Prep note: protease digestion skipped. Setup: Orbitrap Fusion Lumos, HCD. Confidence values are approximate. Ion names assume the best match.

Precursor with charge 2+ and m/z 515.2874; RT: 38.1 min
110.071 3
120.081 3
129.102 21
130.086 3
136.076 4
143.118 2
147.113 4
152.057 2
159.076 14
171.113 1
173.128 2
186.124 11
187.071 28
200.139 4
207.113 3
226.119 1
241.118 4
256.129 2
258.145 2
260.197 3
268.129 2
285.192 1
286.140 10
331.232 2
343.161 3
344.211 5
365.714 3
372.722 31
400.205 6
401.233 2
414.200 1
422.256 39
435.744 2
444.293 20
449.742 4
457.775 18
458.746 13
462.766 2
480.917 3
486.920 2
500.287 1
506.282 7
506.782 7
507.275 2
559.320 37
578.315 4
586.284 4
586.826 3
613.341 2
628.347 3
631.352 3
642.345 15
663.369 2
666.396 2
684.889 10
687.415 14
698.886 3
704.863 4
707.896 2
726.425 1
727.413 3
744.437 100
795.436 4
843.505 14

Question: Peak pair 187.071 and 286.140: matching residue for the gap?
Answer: The interval measures 99.069 and matches valine (V), residue mass 99.068.

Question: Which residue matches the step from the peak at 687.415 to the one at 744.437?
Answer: The gap equals 57.022 and corresponds to glycine (G), which has a residue mass of 57.021.

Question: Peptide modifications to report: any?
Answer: No reportable modification.

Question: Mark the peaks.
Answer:
444.293,y4
559.320,y5
687.415,y6
344.211,y6++
744.437,y7
372.722,y7++
843.505,y8
422.256,y8++
457.775,y9++
187.071,b2
286.140,b3
343.161,b4
586.284,b6
400.205,b8++
449.742,b9++
726.425,y7-H2O
727.413,y7-NH3
268.129,b3-H2O
159.076,a2
258.145,a3
506.282,precursor-H2O++
143.118,internal AV-CO
171.113,internal AV
186.124,internal GK
285.192,internal VGK
506.782,precursor-H2O++ 13C

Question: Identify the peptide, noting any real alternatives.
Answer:
  DAVGKDGRVI 99%